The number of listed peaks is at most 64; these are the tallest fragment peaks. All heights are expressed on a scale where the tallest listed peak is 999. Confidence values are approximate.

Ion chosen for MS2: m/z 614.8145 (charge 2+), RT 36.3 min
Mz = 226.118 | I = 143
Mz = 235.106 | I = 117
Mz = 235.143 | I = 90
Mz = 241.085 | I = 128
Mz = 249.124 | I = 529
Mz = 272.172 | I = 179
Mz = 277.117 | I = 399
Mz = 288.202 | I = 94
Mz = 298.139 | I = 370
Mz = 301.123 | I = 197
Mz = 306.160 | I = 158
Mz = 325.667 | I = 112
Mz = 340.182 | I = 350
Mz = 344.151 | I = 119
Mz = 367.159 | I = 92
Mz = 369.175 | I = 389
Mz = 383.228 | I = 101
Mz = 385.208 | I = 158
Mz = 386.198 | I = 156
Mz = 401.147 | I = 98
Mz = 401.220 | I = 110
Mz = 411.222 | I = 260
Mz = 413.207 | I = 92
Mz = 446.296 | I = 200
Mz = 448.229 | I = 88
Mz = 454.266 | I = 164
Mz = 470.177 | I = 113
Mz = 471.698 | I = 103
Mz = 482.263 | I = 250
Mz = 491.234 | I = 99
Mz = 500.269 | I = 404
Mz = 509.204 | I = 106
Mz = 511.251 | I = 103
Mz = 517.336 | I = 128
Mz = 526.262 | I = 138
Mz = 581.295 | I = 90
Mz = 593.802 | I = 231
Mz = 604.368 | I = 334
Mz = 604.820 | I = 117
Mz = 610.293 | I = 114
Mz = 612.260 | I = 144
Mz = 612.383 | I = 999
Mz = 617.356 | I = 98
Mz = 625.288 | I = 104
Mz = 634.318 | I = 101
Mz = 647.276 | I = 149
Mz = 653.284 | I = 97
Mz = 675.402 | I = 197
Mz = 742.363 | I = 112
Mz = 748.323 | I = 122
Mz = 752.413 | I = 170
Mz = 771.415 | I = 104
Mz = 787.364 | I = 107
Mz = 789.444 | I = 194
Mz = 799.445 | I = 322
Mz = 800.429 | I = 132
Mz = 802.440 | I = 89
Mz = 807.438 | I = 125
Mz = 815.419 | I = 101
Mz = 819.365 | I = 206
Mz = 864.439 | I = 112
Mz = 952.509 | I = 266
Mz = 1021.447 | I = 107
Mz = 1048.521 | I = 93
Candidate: FEYNASASLVK
Posterior probability: 99%
Modifications: none
Chemical formula: C56H85N13O18
Monoisotopic mass: 1227.6136 Da
Share of listed intensity explained: 20%
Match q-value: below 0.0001
Observed mass: 1227.614 Da
Order not fixed by the main ion series: F1-E2, S8-K11
Labelled peaks: 249.12: a2+ | 277.12: b2+ | 604.37: y6+ | 952.51: y9+ | 446.30: y4+ | 675.40: y7+ | 789.44: y8+ | 517.34: y5+

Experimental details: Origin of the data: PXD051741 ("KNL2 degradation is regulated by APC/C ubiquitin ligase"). The sample originates from Arabidopsis thaliana. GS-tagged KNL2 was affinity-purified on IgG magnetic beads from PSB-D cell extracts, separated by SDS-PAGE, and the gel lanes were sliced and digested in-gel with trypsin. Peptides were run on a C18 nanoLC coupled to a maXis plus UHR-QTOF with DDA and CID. Conditions of this sample: extract: IgG bead affinity purification, in-gel tryptic digest. The peptides result from digestion with trypsin. Instrument = maXis.